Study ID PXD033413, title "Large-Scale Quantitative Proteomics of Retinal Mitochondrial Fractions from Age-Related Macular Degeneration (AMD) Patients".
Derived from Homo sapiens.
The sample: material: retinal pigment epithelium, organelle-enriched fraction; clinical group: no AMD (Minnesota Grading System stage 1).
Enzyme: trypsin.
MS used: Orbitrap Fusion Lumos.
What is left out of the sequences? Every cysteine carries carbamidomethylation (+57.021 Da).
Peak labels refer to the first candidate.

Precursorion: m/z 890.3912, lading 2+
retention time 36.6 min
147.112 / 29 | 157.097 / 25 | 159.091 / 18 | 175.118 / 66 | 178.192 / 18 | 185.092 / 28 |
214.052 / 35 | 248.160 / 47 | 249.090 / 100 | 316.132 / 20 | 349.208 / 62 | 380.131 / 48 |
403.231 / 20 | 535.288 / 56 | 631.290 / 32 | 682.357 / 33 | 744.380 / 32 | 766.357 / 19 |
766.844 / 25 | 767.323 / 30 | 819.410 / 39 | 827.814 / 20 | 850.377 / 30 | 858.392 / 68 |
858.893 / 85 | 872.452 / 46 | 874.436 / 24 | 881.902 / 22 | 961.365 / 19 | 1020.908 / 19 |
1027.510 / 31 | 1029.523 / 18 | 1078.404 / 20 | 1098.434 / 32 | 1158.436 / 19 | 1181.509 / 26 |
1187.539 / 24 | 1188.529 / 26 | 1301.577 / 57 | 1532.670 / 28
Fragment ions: y1 at 147.112 | y2 at 248.160 | y3 at 349.208 | y4 at 535.288 | y5 at 682.357 | y6 at 819.410 | y8 at 1027.510 | y9 at 1187.539 | y10 at 1301.577 | y12^2 at 766.357 | b2 at 249.090 | b3 at 380.131 | b8 at 961.365 | b9 at 1098.434 | y7-H2O at 872.452 | b2-CH4SO at 185.092 | b3-CH4SO at 316.132 | precursor-CH4SO^2 at 858.392 | imm. W at 159.091 | precursor-CH4SO^2 iso1 at 858.893
Proposed sequence: TM[Oxidation]MVNCHAHFWTTK
ID confidence: high
Mods: oxidation on M2
Mass error: -0.7 ppm
Cleavages seen: 11 of 13
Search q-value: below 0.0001
Observed mass: 1778.768 Da